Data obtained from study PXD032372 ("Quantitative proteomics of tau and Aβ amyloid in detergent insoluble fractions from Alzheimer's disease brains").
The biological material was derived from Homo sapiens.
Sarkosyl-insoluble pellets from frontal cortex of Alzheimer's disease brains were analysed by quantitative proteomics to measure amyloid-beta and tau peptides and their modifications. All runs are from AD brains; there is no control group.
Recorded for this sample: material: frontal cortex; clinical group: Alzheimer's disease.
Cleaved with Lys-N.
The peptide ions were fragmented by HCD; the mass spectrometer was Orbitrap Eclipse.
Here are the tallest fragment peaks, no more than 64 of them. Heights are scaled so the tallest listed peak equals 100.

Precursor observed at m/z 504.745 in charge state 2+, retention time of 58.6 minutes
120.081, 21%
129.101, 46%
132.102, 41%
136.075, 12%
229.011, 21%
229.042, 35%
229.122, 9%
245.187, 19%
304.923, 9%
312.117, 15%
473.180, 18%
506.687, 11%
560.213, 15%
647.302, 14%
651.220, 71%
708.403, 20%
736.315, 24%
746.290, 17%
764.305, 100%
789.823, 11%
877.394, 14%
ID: KSC(+57.02)N(+0.98)C(+57.02)LLL (highly likely, 85%) / something else (less likely, 15%)
Mods: carbamidomethylation on C3, deamidation on N4 and carbamidomethylation on C5
Elemental formula: C41H73N11O14S2
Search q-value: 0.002
Protein match: Alpha-enolase (ENO1, P06733)
Species: Homo sapiens
Measured neutral mass: 1007.475 Da
Order not fixed by the main ion series: K1-C5
Fragment ions:
132.102 → y(1)
245.187 → y(2)
473.180 → b(4)-H2O
651.220 → b(5)
736.315 → a(6)
746.290 → b(6)-H2O
764.305 → b(6)
877.394 → b(7)